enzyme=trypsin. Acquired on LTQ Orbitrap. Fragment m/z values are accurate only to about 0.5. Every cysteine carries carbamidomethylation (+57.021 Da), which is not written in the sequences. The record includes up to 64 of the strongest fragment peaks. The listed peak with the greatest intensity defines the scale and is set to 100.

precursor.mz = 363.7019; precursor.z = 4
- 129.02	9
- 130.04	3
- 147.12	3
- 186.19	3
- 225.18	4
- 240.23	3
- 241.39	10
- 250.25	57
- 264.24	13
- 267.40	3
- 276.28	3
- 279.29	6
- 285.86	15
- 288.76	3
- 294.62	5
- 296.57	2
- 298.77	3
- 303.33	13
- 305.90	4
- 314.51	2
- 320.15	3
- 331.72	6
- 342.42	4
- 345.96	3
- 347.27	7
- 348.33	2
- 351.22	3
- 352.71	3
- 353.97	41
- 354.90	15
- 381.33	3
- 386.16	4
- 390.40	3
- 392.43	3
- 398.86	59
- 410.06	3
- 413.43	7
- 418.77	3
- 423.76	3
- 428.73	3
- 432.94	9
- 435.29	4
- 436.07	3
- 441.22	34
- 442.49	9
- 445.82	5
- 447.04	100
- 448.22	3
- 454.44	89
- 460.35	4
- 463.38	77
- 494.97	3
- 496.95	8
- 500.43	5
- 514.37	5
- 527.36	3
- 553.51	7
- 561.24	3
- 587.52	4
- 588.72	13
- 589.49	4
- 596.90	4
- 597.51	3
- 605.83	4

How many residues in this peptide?
Its length is 13 residues.

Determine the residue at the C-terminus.
K, that is, lysine.

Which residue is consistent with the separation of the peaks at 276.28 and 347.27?
The peaks are 70.99 apart, matching alanine (A) with residue mass 71.04.

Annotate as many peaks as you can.
y1 +K = 147.12; y2 +E = 276.28; y3 +A = 347.27; y4 +L = 460.35; y7^2 +AHQ = 398.86; y8^2 +E = 463.38; y12^3 = 447.04; b5 = 527.36; b5^2 = 264.24; b8^2 +EAH = 432.94; b11^2 +QLA = 588.72; y1-18 = 129.02; y8-18^3 = 303.33

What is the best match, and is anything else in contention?
- LKEGVEAHQLAEK (99%)

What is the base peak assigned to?
m/z: 447.04 | Ion: y12^3 | Description: the last 12 residues (KEGVEAHQLAEK), charge 3+

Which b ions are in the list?
b5, b8 and b11.

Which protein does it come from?
Os07g0609000 protein (Os07g0609000, Q0D4R2), residues 162 to 174.